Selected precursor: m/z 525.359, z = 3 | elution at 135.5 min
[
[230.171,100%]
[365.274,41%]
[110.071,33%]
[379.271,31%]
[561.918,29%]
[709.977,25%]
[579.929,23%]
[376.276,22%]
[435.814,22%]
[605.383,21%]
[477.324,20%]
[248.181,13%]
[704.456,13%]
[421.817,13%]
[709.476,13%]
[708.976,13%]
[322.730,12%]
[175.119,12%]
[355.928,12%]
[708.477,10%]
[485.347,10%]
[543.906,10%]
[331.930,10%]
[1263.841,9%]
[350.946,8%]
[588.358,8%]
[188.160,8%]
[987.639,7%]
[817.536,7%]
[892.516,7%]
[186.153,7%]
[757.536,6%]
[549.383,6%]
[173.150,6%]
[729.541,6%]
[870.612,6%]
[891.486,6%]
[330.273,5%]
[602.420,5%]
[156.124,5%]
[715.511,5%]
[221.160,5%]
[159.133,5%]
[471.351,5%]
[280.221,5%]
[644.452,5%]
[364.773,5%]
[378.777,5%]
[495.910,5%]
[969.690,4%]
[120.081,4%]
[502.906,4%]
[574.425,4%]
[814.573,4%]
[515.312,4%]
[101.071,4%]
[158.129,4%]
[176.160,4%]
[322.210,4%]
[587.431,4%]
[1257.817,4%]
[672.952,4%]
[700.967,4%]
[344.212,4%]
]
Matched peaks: 376.28 y1 +K(+229.16); 704.46 y4 +QSL; 817.54 y5 +L; 987.64 y7 +GI; 587.43 b1 +(+229.16)-K(+229.16); 644.45 b2 +G; 322.73 b2^2; 757.54 b3 +I; 379.27 b3^2; 870.61 b4 +L; 435.81 b4^2; 471.35 y2-H2O; 344.21 y4-NH3^2; 729.54 a3; 101.07 Imm-Q; 230.17 cleaved tag
Assignment: (+229.16)-K(+229.16)GILQSLK(+229.16), 95%
Backbone bonds with an ion: 5 of 7
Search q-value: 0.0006
Source protein: Cytosolic carboxypeptidase 1 (Agtpbp1, Q641K1)
Taxon: Mus musculus

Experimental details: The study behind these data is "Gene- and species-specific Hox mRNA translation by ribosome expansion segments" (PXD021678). The sample was sourced from Mus musculus. Sample conditions: strain: C3H/10T1/2; material: cell lysate; extract: 4xS1m aptamer RNA pulldown, RNase A eluate. enzyme=trypsin. Acquisition details: instrument LTQ Orbitrap Elite, fragmentation HCD.